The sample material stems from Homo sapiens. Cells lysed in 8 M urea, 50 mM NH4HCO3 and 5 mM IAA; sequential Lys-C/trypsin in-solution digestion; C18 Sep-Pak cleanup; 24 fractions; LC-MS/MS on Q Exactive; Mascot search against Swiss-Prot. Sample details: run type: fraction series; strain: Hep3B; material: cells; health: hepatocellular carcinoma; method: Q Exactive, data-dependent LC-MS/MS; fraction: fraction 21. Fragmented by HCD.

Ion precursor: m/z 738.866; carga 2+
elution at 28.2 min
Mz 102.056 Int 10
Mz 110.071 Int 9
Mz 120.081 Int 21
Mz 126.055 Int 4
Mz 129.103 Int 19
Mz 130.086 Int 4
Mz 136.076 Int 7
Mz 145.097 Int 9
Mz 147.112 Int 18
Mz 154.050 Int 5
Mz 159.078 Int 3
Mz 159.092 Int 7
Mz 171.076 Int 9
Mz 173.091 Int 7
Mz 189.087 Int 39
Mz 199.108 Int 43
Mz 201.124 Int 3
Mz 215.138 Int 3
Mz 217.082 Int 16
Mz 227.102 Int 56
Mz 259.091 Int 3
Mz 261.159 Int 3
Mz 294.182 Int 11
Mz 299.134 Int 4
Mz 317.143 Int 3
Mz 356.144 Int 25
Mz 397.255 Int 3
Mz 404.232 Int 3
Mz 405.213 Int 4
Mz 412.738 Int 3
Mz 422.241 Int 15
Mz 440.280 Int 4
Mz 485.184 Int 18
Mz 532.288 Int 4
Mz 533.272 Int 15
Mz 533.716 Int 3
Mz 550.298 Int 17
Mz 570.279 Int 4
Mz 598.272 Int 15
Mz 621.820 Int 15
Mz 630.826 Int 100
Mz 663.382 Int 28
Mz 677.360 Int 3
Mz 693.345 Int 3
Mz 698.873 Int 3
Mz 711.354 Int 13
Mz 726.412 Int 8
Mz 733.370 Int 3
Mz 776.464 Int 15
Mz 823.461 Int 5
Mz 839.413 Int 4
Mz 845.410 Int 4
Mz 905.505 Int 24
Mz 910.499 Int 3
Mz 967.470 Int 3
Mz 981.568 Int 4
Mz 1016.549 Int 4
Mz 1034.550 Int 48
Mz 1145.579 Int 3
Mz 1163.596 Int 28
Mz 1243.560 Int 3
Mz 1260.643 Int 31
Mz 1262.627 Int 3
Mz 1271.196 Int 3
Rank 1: SEPEEELLQQFK, almost certain
PTMs: none; Elemental formula: C65H101N15O24; Neutral mass: 1475.717 Da; Order not shown by the fragments: S1-E2
Explained peaks:
Mz 102.056 Int 10 immonium E
Mz 110.071 Int 9 n/a
Mz 120.081 Int 21 immonium F
Mz 126.055 Int 4 n/a
Mz 129.103 Int 19 y1-H2O
Mz 130.086 Int 4 y1-NH3
Mz 136.076 Int 7 n/a
Mz 145.097 Int 9 n/a
Mz 147.112 Int 18 y1
Mz 154.050 Int 5 n/a
Mz 159.078 Int 3 n/a
Mz 159.092 Int 7 n/a
Mz 171.076 Int 9 n/a
Mz 173.091 Int 7 n/a
Mz 189.087 Int 39 a2
Mz 199.108 Int 43 internal EP-CO
Mz 201.124 Int 3 n/a
Mz 215.138 Int 3 n/a
Mz 217.082 Int 16 b2
Mz 227.102 Int 56 internal EP
Mz 259.091 Int 3 internal EE
Mz 261.159 Int 3 n/a
Mz 294.182 Int 11 y2
Mz 299.134 Int 4 n/a
Mz 317.143 Int 3 n/a
Mz 356.144 Int 25 internal EPE
Mz 397.255 Int 3 n/a
Mz 404.232 Int 3 y3-H2O
Mz 405.213 Int 4 y3-NH3
Mz 412.738 Int 3 n/a
Mz 422.241 Int 15 y3
Mz 440.280 Int 4 n/a
Mz 485.184 Int 18 internal EPEE
Mz 532.288 Int 4 y4-H2O
Mz 533.272 Int 15 y4-NH3
Mz 533.716 Int 3 n/a
Mz 550.298 Int 17 y4
Mz 570.279 Int 4 n/a
Mz 598.272 Int 15 internal PEEEL
Mz 621.820 Int 15 y10-H2O(2+)
Mz 630.826 Int 100 y10(2+)
Mz 663.382 Int 28 y5
Mz 677.360 Int 3 n/a
Mz 693.345 Int 3 n/a
Mz 698.873 Int 3 n/a
Mz 711.354 Int 13 internal PEEELL
Mz 726.412 Int 8 n/a
Mz 733.370 Int 3 n/a
Mz 776.464 Int 15 y6
Mz 823.461 Int 5 n/a
Mz 839.413 Int 4 n/a
Mz 845.410 Int 4 n/a
Mz 905.505 Int 24 y7
Mz 910.499 Int 3 n/a
Mz 967.470 Int 3 n/a
Mz 981.568 Int 4 n/a
Mz 1016.549 Int 4 y8-H2O
Mz 1034.550 Int 48 y8
Mz 1145.579 Int 3 y9-H2O
Mz 1163.596 Int 28 y9
Mz 1243.560 Int 3 n/a
Mz 1260.643 Int 31 y10
Mz 1262.627 Int 3 n/a
Mz 1271.196 Int 3 n/a